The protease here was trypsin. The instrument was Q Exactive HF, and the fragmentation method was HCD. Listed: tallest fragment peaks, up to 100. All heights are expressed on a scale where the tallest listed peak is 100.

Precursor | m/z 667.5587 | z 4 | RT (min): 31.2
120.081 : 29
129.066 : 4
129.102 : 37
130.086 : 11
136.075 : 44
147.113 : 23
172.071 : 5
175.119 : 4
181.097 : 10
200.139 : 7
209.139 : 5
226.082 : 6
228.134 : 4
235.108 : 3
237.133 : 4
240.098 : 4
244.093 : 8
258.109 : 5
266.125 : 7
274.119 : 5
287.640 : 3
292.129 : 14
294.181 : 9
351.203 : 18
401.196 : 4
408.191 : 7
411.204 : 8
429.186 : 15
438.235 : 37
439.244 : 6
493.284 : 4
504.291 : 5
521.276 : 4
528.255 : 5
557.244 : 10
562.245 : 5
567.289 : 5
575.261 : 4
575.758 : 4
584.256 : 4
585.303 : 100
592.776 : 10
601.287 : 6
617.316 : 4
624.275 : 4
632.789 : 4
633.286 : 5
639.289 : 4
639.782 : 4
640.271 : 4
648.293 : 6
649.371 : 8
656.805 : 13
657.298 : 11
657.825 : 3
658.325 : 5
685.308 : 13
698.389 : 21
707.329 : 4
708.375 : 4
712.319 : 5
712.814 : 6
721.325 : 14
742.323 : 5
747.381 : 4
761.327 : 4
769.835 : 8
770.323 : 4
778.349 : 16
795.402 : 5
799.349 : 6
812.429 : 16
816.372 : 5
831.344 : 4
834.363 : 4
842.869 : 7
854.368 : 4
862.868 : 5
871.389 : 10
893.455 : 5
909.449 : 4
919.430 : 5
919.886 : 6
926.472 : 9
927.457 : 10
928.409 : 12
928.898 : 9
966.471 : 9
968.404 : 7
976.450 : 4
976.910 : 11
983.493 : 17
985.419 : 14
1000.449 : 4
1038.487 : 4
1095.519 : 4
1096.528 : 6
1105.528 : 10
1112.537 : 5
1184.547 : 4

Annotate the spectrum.
147.113 -> y1 +K, 294.181 -> y2 +F, 351.203 -> y3 +G, 438.235 -> y4 +S, 585.303 -> y5 +F, 698.389 -> y6 +I, 812.429 -> y7 +N, 926.472 -> y8 +N, 983.493 -> y9 +G, 1112.537 -> y10 +E, 292.129 -> b2 +YQ, 429.186 -> b3 +H, 557.244 -> b4 +Q, 685.308 -> b5 +Q, 742.323 -> b6 +G, 799.349 -> b7 +G, 528.255 -> b9^2 +KQ, 1184.547 -> b10 +E, 592.776 -> b10^2, 656.805 -> b11^2 +Q, 721.325 -> b12^2 +E, 778.349 -> b13^2 +N, 842.869 -> b14^2 +E, 562.245 -> b14^3, 928.409 -> b16^2 +GN, 985.419 -> b17^2 +N, 129.102 -> y1-H2O, 130.086 -> y1-NH3, 567.289 -> y5-H2O, 795.402 -> y7-NH3, 966.471 -> y9-NH3, 1095.519 -> y10-NH3, 274.119 -> b2-H2O, 648.293 -> b11-NH3^2, 712.319 -> b12-H2O^2, 712.814 -> b12-NH3^2, 769.835 -> b13-NH3^2, 834.363 -> b14-NH3^2, 862.868 -> b15-NH3^2, 919.886 -> b16-NH3^2, 976.910 -> b17-NH3^2, 401.196 -> a3, 172.071 -> GN internal, 200.139 -> NI-CO internal, 226.082 -> EN-H2O internal, 228.134 -> NI internal, 235.108 -> FS internal, 240.098 -> QE-H2O internal, 244.093 -> EN internal, 258.109 -> QE internal, 266.125 -> QH internal, 120.081 -> immonium F, 136.075 -> immonium Y

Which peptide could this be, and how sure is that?
YQHQQGGKQEQENEGNNIFSGFK
P(correct): 0.99

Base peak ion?
m/z 585.303 represents y5, namely the last 5 residues (FSGFK), charge 1+.